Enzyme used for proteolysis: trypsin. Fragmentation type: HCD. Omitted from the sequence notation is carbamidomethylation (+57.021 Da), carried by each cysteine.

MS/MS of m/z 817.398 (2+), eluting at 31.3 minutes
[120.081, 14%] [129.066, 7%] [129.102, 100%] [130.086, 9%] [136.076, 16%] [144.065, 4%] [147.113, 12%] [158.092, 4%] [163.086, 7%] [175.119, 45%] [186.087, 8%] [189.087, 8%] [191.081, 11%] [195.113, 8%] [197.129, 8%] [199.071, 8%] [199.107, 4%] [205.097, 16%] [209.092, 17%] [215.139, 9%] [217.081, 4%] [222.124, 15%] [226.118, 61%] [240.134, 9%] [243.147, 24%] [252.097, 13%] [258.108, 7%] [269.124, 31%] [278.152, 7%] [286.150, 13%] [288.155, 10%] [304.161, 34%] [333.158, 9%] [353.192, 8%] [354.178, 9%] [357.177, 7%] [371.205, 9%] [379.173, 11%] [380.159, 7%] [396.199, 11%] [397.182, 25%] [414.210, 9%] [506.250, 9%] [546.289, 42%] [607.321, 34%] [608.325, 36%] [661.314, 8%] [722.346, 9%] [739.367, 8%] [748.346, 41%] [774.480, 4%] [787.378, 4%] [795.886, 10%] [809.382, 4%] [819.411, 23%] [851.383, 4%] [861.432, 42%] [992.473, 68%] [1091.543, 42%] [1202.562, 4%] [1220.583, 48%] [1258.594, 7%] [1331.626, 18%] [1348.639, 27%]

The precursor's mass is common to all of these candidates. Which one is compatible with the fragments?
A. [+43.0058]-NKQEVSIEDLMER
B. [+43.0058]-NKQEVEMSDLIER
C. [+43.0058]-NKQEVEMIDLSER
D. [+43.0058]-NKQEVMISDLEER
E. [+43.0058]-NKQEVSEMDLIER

D ([+43.0058]-NKQEVMISDLEER). Matches (b and y ions) = 8 for A, 8 for B, 8 for C, 12 for D and 8 for E.

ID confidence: 0.99
Annotated peaks:
- 158.092: y1-NH3
- 175.119: y1
- 258.108: int QE
- 269.124: b2-NH3
- 286.150: b2
- 304.161: y2
- 357.177: int QEV
- 396.199: b3-H2O
- 397.182: b3-NH3
- 414.210: b3
- 546.289: y4
- 661.314: y5
- 748.346: y6
- 861.432: y7
- 992.473: y8
- 1091.543: y9
- 1202.562: y10-H2O
- 1220.583: y10
- 1331.626: y11-NH3
- 1348.639: y11